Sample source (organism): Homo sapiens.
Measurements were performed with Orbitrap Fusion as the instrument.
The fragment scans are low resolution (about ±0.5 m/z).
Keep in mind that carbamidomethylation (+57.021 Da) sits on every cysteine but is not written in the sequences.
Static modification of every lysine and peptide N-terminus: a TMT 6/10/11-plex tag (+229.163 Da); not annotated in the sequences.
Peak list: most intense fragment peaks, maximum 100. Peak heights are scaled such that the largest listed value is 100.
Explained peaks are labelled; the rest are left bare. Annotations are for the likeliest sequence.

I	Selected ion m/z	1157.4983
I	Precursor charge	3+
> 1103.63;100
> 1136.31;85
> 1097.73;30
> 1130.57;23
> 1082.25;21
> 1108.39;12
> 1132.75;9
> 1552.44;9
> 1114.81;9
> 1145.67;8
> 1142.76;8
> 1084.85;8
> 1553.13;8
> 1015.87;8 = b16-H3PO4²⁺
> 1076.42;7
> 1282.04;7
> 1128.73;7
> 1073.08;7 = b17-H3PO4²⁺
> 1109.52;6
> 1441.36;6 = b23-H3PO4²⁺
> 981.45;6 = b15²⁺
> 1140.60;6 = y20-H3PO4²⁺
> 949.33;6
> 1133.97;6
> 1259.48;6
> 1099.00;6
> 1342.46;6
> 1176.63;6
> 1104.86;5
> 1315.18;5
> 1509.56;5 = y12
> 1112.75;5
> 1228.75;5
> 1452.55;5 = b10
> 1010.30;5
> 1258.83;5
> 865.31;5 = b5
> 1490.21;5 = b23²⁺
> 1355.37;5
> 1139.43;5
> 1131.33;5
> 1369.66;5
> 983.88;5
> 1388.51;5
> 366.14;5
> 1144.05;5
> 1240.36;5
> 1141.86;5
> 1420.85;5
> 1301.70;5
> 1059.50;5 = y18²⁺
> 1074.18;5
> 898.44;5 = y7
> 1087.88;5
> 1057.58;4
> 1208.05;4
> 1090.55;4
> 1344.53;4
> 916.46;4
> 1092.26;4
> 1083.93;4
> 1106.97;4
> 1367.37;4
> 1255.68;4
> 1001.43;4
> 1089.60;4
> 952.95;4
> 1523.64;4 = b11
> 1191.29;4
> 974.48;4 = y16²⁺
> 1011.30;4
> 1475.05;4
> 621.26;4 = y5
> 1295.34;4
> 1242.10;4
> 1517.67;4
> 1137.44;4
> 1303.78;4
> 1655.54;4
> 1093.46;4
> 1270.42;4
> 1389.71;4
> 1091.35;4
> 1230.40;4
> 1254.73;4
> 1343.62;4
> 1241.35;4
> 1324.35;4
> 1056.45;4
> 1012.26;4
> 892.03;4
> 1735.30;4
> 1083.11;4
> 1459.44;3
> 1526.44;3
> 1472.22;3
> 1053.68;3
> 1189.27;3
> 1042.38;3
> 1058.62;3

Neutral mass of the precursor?
Take the m/z, subtract 1.00728, multiply what remains by 3, and you get 3469.473 Da.

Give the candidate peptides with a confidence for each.
M[+15.9949]TEEEVEM[+15.9949]LVAGHEDS[+79.9663]NGCINYEAFVR
Reliability: 99%

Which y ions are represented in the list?
y5, y7, y12, y16 and y18.

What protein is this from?
Myosin light polypeptide 6 (MYL6, P60660), residues 120 to 146.

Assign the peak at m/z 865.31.
At m/z 865.31: b5, corresponding to the first 5 residues (MTEEE), charge 1+.

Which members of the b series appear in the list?
b5, b10, b11, b15 and b23.